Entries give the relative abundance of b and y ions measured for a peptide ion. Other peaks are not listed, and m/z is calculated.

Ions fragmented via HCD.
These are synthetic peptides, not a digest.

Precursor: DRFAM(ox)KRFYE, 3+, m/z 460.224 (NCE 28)
148.060 999 y1+
311.124 166 y2+
419.204 250 b3+
445.215 333 y6++
461.240 333 b7++
490.241 416 b4+
534.774 333 b8++
554.268 83 y8++
614.293 166 y4+
616.306 999 b9++
742.388 166 y5+

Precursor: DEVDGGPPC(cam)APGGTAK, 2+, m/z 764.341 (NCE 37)
147.113 60 y1+
218.150 60 y2+
245.077 809 b2+
319.198 40 y3+
344.145 50 b3+
376.219 40 y4+
429.711 160 y9++
433.241 60 y5+
478.237 450 y10++
530.293 999 y6+
573.215 10 b6+
601.330 220 y7+
761.361 110 y8+
858.414 350 y9+
955.467 420 y10+
1012.488 80 y11+
1069.510 120 y12+
1184.536 90 y13+

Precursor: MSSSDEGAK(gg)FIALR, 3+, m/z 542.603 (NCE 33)
175.119 480 y1+
219.080 150 b2+
288.203 200 y2+
359.240 689 y3+
431.269 100 y6++
472.324 569 y4+
495.298 70 y8++
617.333 80 y10++
619.393 999 y5+
660.849 110 y11++
704.365 130 y12++
747.881 140 y13++
861.531 330 y6+
932.568 140 y7+
989.589 460 y8+
1118.632 100 y9+
1233.659 110 y10+

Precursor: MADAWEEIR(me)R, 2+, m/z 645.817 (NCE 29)
175.119 250 y1+
203.085 110 b2+
318.112 180 b3+
389.149 120 b4+
451.746 40 y6++
458.320 50 y3+
487.264 999 y7++
544.778 110 y8++
558.761 30 b9++
580.296 30 y9++
587.362 30 y4+
1116.514 120 b9+

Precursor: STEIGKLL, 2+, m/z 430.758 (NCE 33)
132.102 281 y1+
189.087 741 b2+
245.186 314 y2+
272.197 22 y5++
318.130 303 b3+
373.281 213 y3+
387.242 34 y7++
430.302 999 y4+
488.235 22 b5+
543.386 528 y5+
672.429 337 y6+
729.414 79 b7+

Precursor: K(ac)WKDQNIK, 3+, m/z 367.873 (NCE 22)
147.113 180 y1+
243.147 30 b3++
251.653 10 y4++
260.197 80 y2+
300.661 220 b4++
309.166 60 y5++
357.192 100 b2+
373.214 539 y6++
374.240 160 y3+
421.711 160 b6++
466.253 999 y7++
478.253 50 b7++
502.298 90 y4+
600.314 80 b4+
617.325 240 y5+
728.373 40 b5+
745.420 50 y6+
842.416 160 b6+

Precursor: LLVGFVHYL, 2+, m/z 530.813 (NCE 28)
132.102 120 y1+
227.175 729 b2+
295.165 30 y2+
326.244 40 b3+
339.684 10 y5++
383.265 20 b4+
417.729 70 y7++
432.224 290 y3+
474.271 20 y8++
530.334 170 b5+
531.293 140 y4+
678.361 90 y5+
735.382 569 y6+
834.451 999 y7+
929.524 30 b8+
947.535 120 y8+